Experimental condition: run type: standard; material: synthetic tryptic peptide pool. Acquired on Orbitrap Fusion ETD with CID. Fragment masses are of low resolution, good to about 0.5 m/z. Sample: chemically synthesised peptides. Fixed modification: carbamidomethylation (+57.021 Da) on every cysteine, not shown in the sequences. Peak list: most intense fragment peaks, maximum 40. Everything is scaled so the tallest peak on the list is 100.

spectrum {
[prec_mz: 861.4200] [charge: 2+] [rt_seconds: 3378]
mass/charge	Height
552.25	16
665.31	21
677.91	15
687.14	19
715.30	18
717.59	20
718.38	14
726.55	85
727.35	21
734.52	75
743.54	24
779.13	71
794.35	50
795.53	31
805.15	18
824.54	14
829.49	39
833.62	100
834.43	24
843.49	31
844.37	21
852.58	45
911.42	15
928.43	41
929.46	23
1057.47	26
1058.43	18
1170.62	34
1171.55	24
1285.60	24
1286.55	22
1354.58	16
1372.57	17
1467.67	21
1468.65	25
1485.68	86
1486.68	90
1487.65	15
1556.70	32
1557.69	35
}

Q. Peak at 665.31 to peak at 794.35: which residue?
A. Difference 129.04, in line with glutamate (E) (residue mass 129.04).

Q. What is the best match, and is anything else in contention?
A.
#1 IPDLFENVELDSIAM[Oxidation]	99%

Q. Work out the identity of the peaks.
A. y5 552.25, y6 665.31, b6 715.30, y7 794.35, y7 isotope 795.53, b7 829.49, precursor-H2O++ 852.58, b8-NH3 911.42, b8 928.43, b8 isotope 929.46, b9 1057.47, b9 isotope 1058.43, b10 1170.62, b10 isotope 1171.55, b11 1285.60, b11 isotope 1286.55, b12-H2O 1354.58, b12 1372.57, b13-H2O 1467.67, b13-NH3 1468.65, b13 1485.68, b13 isotope 1486.68, b14 1556.70, b14 isotope 1557.69